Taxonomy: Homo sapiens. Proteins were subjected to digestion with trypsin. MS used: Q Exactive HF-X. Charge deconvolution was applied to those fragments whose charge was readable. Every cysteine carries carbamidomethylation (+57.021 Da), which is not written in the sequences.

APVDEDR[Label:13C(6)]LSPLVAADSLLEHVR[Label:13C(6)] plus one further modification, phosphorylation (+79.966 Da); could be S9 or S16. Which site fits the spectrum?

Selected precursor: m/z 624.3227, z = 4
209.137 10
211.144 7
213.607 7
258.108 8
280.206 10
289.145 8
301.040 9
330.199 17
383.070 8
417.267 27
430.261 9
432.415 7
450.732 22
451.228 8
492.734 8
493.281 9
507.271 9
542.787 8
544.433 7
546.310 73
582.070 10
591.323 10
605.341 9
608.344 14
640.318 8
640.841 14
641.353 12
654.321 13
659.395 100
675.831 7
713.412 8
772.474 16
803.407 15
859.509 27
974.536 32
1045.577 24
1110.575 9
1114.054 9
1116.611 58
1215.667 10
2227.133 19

With the modification on S9 there is a fit to y7 at 859.509, y8 at 974.536 and y10 at 1116.611; with it on S16 there is not. The residue carrying it is S9: APVDEDR[Label:13C(6)]LS[Phospho]PLVAADSLLEHVR[Label:13C(6)].

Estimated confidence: high
Annotated peaks:
  280.206 y2
  417.267 y3
  209.137 y3 2+
  546.310 y4
  659.395 y5
  330.199 y5 2+
  772.474 y6
  859.509 y7
  430.261 y7 2+
  974.536 y8
  1045.577 y9
  1116.611 y10
  1215.667 y11
  608.344 y11 2+
  713.412 y13 2+
  2227.133 y19
  1114.054 y19 2+
  591.323 b11-H3PO4 2+
  640.841 b12-H3PO4 2+
  211.144 internal-PL
  258.108 internal-AAD
  493.281 internal-LLEH